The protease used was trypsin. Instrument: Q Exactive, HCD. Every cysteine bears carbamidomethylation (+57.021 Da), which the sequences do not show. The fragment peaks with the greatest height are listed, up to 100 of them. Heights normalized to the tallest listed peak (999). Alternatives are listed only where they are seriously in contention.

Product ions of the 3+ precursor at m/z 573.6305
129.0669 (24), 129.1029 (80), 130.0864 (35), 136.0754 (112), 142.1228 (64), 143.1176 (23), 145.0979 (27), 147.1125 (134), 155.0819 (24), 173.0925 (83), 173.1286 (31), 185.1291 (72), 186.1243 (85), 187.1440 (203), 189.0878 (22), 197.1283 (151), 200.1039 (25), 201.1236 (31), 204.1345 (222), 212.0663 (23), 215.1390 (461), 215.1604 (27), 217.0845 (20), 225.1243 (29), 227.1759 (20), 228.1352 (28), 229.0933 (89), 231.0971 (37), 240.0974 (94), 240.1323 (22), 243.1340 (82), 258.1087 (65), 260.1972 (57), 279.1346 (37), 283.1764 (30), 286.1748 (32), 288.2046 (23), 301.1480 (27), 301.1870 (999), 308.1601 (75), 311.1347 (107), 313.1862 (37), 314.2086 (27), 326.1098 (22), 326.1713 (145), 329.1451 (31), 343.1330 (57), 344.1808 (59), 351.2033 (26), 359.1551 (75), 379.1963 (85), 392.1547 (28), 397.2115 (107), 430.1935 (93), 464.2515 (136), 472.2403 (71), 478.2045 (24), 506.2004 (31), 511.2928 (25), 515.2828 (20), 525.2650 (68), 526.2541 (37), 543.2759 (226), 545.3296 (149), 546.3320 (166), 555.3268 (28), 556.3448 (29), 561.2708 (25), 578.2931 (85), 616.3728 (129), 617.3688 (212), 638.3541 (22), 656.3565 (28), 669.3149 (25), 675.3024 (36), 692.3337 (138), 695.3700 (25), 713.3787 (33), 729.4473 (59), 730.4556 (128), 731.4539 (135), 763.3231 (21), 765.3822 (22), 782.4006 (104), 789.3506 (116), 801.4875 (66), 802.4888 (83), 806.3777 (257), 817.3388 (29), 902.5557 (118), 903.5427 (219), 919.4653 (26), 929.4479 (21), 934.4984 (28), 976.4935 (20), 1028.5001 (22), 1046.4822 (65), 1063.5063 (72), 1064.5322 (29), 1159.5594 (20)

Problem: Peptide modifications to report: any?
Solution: No modification to report.

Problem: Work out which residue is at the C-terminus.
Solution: K, that is, lysine.

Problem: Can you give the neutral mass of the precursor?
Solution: Take the m/z, subtract 1.00728, multiply what remains by 3, and you get 1717.870 Da.

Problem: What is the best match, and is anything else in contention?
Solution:
1) LTEQALGSLNNNYPGK	99%

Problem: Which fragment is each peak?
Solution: [(147.11, "y1"), (204.13, "y2"), (301.19, "y3"), (464.25, "y4"), (578.29, "y5"), (692.33, "y6"), (806.38, "y7"), (919.47, "y8"), (1063.51, "y10"), (215.14, "b2"), (344.18, "b3"), (472.24, "b4"), (543.28, "b5"), (656.36, "b6"), (713.38, "b7"), (129.10, "y1-H2O"), (130.09, "y1-NH3"), (186.12, "y2-H2O"), (283.18, "y3-H2O"), (561.27, "y5-NH3"), (675.30, "y6-NH3"), (789.35, "y7-NH3"), (1046.48, "y10-NH3"), (1159.56, "y11-NH3"), (197.13, "b2-H2O"), (326.17, "b3-H2O"), (525.27, "b5-H2O"), (526.25, "b5-NH3"), (638.35, "b6-H2O"), (695.37, "b7-H2O"), (782.40, "b8-H2O"), (187.14, "a2"), (515.28, "a5"), (155.08, "internal PG"), (173.13, "internal SL-CO"), (185.13, "internal AL"), (200.10, "internal QA"), (201.12, "internal SL"), (228.14, "internal LN"), (229.09, "internal NN"), (231.10, "internal TE"), (240.10, "internal EQ-H2O"), (258.11, "internal EQ"), (311.13, "internal EQA-H2O"), (313.19, "internal QAL"), (329.15, "internal EQA"), (343.13, "internal NNN"), (359.16, "internal TEQ"), (392.15, "internal NNY"), (430.19, "internal TEQA"), (506.20, "internal NNNY"), (136.08, "Y immonium")]